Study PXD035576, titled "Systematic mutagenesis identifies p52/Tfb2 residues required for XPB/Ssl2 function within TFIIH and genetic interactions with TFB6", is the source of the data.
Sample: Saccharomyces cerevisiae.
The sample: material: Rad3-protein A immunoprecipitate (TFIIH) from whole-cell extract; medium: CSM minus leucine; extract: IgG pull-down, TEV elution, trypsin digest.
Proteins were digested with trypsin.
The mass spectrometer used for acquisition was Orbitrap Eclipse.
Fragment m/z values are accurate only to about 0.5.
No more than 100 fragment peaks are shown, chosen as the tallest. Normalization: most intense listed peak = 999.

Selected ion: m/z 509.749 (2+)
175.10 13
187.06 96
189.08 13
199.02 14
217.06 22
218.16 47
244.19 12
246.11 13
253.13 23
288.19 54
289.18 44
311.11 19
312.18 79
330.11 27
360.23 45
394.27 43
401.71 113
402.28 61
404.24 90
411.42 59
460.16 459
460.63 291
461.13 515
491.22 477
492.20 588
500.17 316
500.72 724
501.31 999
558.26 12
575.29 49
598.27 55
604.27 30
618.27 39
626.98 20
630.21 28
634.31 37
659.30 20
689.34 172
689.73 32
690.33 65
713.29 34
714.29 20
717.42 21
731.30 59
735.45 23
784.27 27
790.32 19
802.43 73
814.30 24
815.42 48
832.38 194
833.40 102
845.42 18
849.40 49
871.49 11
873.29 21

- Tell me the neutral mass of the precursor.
  The expression (m/z − 1.00728) × 2 evaluates to 1017.483 Da.

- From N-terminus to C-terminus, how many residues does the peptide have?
  9 residues.

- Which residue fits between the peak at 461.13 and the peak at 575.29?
  Taking the difference yields 114.16, in agreement with asparagine (N), residue mass 114.04.

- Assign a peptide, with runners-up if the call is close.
  * DTINNTANR, 0.99

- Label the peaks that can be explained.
  y1: 175.10
b2: 217.06
y5++: 288.19
b3-H2O: 312.18
b3: 330.11
y3: 360.23
y7++: 401.71
y4: 461.13
p-H2O++: 500.72
y5: 575.29
b6: 659.30
y6: 689.34
b7-NH3: 713.29
b7-NH3 13C: 714.29
y7: 802.43

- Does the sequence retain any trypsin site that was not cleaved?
  No.

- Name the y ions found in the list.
  y1, y3, y4, y5, y6 and y7.